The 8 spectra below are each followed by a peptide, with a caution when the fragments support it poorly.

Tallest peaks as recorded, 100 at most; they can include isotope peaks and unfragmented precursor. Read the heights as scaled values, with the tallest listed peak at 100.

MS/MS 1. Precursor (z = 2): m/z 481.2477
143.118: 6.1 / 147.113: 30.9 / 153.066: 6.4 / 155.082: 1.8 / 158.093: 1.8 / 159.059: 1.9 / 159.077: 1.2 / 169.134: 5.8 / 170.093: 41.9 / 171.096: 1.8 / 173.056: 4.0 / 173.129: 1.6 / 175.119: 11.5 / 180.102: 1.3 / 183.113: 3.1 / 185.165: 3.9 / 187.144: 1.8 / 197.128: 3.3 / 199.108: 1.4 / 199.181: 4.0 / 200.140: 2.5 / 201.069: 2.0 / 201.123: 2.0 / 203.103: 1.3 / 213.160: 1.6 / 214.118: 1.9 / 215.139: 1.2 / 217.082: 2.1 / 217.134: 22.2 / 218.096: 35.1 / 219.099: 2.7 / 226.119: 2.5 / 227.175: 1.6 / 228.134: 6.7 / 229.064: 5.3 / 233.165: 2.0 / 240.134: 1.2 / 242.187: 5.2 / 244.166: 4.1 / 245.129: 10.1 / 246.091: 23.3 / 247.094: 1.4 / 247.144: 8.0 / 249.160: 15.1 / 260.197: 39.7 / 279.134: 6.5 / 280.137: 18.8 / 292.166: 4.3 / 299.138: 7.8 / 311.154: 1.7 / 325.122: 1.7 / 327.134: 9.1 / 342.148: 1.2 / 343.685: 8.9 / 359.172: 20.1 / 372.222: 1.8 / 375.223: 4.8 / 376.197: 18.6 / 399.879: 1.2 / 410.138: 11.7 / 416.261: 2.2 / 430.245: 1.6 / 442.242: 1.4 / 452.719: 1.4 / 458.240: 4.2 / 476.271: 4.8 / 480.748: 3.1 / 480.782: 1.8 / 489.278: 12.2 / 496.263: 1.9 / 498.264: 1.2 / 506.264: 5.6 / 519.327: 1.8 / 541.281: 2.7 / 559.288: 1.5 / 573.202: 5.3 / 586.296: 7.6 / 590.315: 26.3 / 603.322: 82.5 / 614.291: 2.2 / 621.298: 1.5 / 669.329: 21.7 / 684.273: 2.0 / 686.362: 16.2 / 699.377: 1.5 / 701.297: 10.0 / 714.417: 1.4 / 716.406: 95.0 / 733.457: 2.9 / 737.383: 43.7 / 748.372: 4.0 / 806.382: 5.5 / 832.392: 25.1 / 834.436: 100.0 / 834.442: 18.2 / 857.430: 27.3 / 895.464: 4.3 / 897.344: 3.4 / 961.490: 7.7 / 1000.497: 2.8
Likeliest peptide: NMININSR - secure
Peak assignments: 158.093 y1-NH3; 175.119 y1; 218.096 a2; 219.099 a2 M+1; 229.064 b2-NH3; 246.091 b2; 247.094 b2 M+1; 342.148 b3-NH3; 359.172 b3; 376.197 y3; 489.278 y4; 586.296 b5; 603.322 y5; 699.377 y6-NH3; 716.406 y6; 961.490 precursor

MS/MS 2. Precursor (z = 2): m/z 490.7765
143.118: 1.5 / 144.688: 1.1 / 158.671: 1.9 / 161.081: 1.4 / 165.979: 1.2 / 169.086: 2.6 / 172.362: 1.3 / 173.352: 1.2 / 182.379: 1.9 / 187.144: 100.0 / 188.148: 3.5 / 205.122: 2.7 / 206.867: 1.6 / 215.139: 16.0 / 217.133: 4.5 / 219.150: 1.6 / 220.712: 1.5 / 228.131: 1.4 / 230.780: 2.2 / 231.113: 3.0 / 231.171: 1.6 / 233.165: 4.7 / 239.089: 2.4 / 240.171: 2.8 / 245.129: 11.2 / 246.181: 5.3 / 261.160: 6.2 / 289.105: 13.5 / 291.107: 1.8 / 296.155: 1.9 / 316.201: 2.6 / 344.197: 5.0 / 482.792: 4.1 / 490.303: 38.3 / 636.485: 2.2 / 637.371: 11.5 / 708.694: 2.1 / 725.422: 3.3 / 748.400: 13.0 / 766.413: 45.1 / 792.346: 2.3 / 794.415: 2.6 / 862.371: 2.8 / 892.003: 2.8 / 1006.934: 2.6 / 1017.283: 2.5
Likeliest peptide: TLEFPFVK - probable
Peak assignments: 187.144 a2; 188.148 a2 M+1; 215.139 b2; 217.133 int FP-CO; 245.129 int FP; 246.181 y2; 344.197 int PFV; 637.371 y5; 748.400 y6-H2O; 766.413 y6

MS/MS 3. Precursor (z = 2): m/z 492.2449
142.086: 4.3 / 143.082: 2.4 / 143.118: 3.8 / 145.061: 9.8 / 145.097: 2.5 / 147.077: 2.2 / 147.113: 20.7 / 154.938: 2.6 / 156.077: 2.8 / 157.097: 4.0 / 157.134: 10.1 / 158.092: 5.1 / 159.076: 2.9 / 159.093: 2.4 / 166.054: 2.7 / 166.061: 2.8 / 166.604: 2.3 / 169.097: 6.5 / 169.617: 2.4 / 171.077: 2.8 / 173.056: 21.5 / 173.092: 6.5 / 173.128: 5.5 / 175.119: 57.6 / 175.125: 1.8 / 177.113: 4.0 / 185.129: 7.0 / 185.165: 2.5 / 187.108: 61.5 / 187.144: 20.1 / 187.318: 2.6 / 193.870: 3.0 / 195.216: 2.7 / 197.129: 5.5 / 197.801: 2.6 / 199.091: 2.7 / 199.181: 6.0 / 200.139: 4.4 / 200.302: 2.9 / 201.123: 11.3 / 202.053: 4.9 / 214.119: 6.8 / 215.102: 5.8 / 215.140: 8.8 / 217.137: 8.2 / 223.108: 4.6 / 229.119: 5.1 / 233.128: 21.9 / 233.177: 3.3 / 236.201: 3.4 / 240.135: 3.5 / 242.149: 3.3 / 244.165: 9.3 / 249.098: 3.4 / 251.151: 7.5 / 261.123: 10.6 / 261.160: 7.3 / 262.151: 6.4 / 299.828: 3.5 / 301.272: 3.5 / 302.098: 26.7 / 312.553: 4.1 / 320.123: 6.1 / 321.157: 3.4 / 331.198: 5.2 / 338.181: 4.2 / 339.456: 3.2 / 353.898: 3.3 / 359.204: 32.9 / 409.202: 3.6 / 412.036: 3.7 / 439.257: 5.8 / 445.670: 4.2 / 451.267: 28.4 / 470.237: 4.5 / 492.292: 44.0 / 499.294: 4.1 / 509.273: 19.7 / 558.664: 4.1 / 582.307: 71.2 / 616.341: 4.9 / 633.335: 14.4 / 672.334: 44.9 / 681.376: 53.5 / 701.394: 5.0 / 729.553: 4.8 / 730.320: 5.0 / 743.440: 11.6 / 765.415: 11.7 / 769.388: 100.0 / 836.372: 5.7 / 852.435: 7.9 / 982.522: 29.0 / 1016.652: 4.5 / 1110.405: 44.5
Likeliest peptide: DVPYFQSK - probable
Peak assignments: 147.113 y1; 187.108 a2; 215.102 b2; 509.273 y4; 672.334 y5; 769.388 y6

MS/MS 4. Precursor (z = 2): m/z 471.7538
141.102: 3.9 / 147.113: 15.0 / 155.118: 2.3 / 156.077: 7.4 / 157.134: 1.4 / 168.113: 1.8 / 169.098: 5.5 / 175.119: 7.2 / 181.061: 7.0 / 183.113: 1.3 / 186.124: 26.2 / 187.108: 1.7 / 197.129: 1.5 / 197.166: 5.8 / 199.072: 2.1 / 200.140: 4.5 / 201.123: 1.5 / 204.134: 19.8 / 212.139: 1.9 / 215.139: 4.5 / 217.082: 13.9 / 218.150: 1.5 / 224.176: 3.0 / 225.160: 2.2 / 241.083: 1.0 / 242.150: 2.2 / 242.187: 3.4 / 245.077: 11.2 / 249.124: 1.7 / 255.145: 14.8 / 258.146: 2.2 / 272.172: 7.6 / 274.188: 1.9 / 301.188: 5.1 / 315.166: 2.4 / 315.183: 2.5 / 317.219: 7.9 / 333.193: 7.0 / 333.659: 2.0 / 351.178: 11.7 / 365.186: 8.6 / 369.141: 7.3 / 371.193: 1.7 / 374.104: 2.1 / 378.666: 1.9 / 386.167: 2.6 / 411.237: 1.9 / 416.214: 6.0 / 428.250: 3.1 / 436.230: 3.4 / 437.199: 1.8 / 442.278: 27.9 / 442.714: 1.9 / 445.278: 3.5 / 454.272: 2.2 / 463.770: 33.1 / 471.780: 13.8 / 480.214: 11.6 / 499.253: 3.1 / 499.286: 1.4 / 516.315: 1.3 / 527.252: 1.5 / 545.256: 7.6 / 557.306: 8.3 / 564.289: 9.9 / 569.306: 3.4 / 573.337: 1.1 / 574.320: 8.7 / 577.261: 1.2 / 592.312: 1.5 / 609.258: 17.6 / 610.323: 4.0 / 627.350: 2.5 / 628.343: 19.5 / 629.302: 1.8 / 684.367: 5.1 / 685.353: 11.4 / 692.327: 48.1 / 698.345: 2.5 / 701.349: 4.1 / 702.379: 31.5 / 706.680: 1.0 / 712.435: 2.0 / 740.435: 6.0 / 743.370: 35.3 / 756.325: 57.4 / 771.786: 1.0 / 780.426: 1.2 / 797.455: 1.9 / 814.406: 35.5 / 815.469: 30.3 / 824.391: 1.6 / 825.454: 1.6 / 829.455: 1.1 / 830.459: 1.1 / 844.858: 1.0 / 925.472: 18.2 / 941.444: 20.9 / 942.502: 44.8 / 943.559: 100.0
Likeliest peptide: KADADGIPR - secure
Peak assignments: 175.119 y1; 183.113 b2-NH3; 200.140 b2; 255.145 y2-NH3; 272.172 y2; 315.166 b3; 442.278 y4; 557.306 y5; 628.343 y6; 743.370 y7; 814.406 y8; 942.502 precursor

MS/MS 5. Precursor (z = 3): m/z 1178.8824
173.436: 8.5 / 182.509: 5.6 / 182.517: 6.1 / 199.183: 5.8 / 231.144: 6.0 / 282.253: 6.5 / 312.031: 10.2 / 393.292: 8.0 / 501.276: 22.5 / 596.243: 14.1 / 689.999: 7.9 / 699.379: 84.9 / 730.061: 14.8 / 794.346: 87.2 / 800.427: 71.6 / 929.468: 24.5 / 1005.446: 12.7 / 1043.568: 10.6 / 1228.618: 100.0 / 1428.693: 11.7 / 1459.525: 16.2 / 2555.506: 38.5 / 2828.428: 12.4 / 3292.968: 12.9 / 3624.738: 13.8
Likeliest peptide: AQGSHDPTPPPSLDMFAEEVAEGELETPTPTQR - probable
Peak assignments: 501.276 y4; 596.243 b6; 699.379 y6; 794.346 b8; 800.427 y7; 929.468 y8; 1228.618 y11; 1428.693 y13

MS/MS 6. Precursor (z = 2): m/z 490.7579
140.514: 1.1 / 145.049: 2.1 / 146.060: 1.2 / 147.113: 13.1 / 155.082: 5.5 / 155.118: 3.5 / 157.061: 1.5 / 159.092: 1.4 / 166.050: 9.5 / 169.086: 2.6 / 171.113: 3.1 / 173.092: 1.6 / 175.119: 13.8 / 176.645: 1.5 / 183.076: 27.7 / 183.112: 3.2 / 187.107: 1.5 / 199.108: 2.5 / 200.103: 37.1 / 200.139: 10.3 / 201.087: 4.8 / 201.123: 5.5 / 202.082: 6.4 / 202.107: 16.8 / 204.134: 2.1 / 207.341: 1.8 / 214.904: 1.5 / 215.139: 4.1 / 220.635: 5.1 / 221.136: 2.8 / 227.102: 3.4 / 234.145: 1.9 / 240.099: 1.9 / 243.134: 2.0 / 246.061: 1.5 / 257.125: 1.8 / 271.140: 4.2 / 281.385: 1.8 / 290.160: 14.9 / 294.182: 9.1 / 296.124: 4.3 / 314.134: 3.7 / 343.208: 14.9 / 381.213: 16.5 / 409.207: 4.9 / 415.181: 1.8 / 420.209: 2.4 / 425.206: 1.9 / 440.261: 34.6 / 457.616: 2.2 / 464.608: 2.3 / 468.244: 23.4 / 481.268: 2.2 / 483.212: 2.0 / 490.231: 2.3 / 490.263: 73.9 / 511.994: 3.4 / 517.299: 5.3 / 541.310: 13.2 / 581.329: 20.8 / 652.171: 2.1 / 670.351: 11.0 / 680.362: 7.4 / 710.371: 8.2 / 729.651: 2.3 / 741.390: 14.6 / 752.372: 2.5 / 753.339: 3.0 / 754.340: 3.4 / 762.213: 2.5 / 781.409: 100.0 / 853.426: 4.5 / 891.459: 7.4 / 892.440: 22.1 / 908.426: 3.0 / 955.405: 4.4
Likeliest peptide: AQAELSSFK - secure
Peak assignments: 147.113 y1; 173.092 int AE-CO; 183.076 b2-NH3; 183.112 int LS-H2O; 200.103 b2; 201.087 int AE; 201.123 int LS; 215.139 int EL-CO; 243.134 int EL; 271.140 b3; 294.182 y2; 381.213 y3; 468.244 y4; 581.329 y5; 710.371 y6; 781.409 y7; 891.459 y8-H2O; 892.440 y8-NH3

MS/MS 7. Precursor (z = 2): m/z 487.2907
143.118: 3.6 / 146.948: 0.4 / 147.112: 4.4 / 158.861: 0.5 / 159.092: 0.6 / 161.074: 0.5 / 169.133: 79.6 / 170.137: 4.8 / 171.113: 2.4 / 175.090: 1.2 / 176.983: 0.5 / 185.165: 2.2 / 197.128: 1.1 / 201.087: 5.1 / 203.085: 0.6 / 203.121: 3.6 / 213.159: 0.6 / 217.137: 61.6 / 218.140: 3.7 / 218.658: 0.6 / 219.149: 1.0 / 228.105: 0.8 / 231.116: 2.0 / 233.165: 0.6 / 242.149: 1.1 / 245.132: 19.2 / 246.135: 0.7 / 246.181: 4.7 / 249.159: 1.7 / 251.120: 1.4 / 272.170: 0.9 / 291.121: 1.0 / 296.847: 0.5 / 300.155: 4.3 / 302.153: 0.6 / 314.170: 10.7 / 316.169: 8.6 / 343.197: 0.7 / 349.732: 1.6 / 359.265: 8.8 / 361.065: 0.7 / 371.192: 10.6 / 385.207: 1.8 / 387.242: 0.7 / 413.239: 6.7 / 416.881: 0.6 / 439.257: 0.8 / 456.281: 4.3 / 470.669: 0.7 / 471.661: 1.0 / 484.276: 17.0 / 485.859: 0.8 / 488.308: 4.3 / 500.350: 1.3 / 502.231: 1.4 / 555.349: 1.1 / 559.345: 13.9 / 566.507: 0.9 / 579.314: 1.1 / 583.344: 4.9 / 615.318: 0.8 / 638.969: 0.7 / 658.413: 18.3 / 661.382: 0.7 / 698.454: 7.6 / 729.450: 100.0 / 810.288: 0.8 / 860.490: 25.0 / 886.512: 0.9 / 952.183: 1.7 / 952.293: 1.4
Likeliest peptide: LMAVAELVK - secure
Peak assignments: 143.118 int AV-CO; 147.112 y1; 171.113 int AV; 175.090 int MA-CO; 185.165 int LV-CO; 201.087 int AE; 203.085 int MA; 213.159 int LV; 217.137 a2; 218.140 a2 M+1; 242.149 int AVA; 245.132 b2; 246.135 b2 M+1; 246.181 y2; 300.155 int VAE; 302.153 int MAV; 314.170 int AEL; 316.169 b3; 359.265 y3; 371.192 int AVAE; 413.239 int VAEL; 559.345 y5; 615.318 b6; 658.413 y6; 729.450 y7; 860.490 y8

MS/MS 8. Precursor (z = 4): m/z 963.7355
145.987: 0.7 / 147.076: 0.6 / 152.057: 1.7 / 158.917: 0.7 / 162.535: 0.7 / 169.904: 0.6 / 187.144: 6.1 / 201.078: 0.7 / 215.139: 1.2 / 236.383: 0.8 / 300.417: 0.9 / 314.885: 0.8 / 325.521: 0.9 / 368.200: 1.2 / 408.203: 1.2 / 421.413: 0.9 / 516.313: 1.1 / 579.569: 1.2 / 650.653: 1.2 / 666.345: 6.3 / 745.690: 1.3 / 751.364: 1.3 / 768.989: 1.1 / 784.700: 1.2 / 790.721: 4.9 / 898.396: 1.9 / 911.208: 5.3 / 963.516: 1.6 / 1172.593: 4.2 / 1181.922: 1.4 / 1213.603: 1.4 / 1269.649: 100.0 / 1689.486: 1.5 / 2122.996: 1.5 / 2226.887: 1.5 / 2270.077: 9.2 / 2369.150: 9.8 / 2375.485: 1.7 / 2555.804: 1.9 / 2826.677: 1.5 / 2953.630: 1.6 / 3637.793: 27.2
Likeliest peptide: TLPPAISAEPSITLSKGDSDNSSSQVPPMLQDTDKPK - uncertain
Peak assignments: 187.144 a2; 215.139 b2; 1172.593 y10; 1269.649 y11; 3637.793 y35

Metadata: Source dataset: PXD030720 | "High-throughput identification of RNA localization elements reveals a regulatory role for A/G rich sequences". Species of origin: Mus musculus. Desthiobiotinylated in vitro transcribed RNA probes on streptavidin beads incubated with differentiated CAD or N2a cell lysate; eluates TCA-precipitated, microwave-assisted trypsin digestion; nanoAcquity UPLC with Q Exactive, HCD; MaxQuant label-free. Enzymatic digestion was performed using trypsin. Spectra were acquired on Q Exactive HF. Peaks come from MaxQuant's processed lists, in which most multiply charged fragments are given as 1+.